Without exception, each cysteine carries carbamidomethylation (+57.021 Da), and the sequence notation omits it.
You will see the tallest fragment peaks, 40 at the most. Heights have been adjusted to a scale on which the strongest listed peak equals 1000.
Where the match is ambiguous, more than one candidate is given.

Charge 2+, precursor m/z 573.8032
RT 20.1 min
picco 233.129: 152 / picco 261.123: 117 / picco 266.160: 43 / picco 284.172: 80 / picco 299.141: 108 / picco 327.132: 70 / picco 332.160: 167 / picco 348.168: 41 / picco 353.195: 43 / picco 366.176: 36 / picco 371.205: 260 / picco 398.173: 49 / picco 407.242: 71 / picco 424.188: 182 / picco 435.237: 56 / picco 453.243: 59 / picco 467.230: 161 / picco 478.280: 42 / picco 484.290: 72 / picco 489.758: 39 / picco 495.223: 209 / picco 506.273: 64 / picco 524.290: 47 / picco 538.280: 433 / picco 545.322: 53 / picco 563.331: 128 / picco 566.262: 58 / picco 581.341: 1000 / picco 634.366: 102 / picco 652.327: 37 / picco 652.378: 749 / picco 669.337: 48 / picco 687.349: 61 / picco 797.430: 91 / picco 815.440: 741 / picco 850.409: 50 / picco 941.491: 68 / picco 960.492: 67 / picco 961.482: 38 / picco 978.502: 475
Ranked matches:
- APYYAPLSHK, 99%
Molecular formula: C55H79N13O14; Calculated monoisotopic mass: 1145.5869 Da; Error: +4.3 ppm; Cleavages seen: 8 of 9; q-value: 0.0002; Residues whose order the peaks leave open: H9-K10
Matched peaks:
mz,ion
233.13,int PY-CO
261.12,int PY
266.16,y2-H2O
284.17,y2
299.14,int YY-CO
327.13,int YY
332.16,b3
353.20,y3-H2O
371.21,y3
398.17,int YYA
424.19,int PYY
435.24,int PLSH
467.23,a4
484.29,y4
489.76,y8^2
495.22,b4
538.28,y9^2
563.33,y5-H2O
566.26,b5
581.34,y5
634.37,y6-H2O
652.38,y6
797.43,y7-H2O
815.44,y7
960.49,y8-H2O
961.48,y8-NH3
978.50,y8

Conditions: Organism(s): Adineta vaga. Sample conditions: material: whole animal soluble protein extract. Digestion enzyme: trypsin. Analysis was carried out on timsTOF Pro.